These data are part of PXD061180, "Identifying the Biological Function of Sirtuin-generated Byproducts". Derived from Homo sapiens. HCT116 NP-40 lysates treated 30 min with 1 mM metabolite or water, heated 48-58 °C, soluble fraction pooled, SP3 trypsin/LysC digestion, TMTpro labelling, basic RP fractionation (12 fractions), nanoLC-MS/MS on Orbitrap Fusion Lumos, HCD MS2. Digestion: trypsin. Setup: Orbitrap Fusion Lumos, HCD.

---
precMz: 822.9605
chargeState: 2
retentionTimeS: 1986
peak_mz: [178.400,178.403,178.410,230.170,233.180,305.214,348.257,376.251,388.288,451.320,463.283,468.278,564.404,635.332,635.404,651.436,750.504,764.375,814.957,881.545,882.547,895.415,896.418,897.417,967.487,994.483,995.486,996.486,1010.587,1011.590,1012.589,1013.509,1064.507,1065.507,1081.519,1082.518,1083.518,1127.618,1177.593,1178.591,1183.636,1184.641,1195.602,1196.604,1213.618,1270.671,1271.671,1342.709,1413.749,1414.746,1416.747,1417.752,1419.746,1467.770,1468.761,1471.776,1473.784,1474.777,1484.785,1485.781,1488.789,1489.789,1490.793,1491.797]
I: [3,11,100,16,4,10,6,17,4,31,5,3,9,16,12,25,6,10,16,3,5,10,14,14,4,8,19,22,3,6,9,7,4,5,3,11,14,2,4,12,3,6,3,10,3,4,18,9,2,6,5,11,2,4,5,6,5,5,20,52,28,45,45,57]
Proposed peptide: [TMTpro]-ASGDEMVSLK[TMTpro], almost certain
Calculated monoisotopic mass: 1643.9050 Da
Share of listed intensity explained: 19%
Bonds covered: 8 of 9
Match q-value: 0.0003
Protein match: Heat shock protein HSP 90-alpha (HSP90AA1, P07900)
Position in protein: 469-478
Organism: Homo sapiens
Precursor neutral mass: 1643.906 Da
Cleavage: one end was not made by the enzyme
Interpreted peaks:
| m/z | ion |
|---|---|
| 451.320 | y(1) |
| 651.436 | y(3) |
| 376.251 | b(1) |
| 635.332 | b(4) |
| 305.214 | whole tag |
| 764.375 | b(5) |
| 895.415 | b(6) |
| 564.404 | y(2) |
| 994.483 | b(7) |
| 348.257 | a(1) |
| 750.504 | y(4) |
| 463.283 | b(2) |
| 1010.587 | y(6) |
| 881.545 | y(5) |
| 1081.519 | b(8) |